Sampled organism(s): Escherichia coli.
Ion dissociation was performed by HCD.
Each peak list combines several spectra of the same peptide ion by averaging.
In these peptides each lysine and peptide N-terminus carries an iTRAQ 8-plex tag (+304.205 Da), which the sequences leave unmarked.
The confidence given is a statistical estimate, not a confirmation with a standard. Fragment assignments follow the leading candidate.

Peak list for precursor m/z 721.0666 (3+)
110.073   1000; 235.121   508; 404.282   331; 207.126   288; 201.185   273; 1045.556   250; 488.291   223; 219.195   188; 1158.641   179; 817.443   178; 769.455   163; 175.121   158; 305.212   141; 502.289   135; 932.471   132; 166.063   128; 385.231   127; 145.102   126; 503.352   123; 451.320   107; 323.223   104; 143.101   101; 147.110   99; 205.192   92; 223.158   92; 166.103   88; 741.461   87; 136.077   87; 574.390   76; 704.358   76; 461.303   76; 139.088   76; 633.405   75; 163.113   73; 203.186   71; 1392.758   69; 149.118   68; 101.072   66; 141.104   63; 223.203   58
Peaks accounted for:
immonium Q	101.07
immonium H	110.07
y1	175.12
internal HP-CO	207.13
internal HP	235.12
tag ion	305.21
b4(2+)	385.23
b1	404.28
b6(2+)	502.29
b2	503.35
y6	704.36
a4	741.46
b4	769.46
y7	817.44
y8	932.47
y9	1045.56
y10	1158.64
y12	1392.76
Candidates, best first:
1. VVEHPHILDIAQQAMR: 99%
Monoisotopic mass: 2160.1780 Da; Backbone bonds with an ion: 9 of 15; Residues whose order the peaks leave open: E3-H4, P5-H6, A11-M15